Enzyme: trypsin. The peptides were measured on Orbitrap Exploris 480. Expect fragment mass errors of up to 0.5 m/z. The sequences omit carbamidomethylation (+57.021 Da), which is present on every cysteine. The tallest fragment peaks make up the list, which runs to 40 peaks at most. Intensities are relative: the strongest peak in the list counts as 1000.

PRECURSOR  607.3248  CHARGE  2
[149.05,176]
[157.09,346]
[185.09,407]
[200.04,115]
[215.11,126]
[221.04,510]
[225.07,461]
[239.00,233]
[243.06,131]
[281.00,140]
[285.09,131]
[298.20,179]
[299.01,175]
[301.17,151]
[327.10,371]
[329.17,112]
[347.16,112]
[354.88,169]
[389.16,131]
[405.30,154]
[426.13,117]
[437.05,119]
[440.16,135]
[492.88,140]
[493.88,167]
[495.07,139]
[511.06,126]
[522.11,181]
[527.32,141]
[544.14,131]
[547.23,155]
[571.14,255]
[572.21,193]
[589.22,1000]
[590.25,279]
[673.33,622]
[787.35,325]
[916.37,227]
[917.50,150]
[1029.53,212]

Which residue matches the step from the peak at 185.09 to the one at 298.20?
Taking the difference yields 113.11, in agreement with leucine or isoleucine (L/I), residue mass 113.08.

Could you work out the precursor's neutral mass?
1212.635 Da, the result of (m/z minus 1.00728) times 2.

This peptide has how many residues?
Residues: 11.

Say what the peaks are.
y_3 +VTK at 347.16; y_6 +PND at 673.33; y_7 +N at 787.35; y_8 +E at 916.37; y_9 +L at 1029.53; b_2 +AI at 185.09; b_3 +L at 298.20; y_3-18 at 329.17; a_2 at 157.09; y_8 iso1 at 917.50

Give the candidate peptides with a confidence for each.
AILENPNDVTK
Conf.: 99%
Could also be: none

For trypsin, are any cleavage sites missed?
None present.

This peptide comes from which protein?
NADH-cytochrome b5 reductase (LOC101262269, A0A3Q7IM46), residues 171 to 181.

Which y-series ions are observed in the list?
y3, y6, y7, y8 and y9.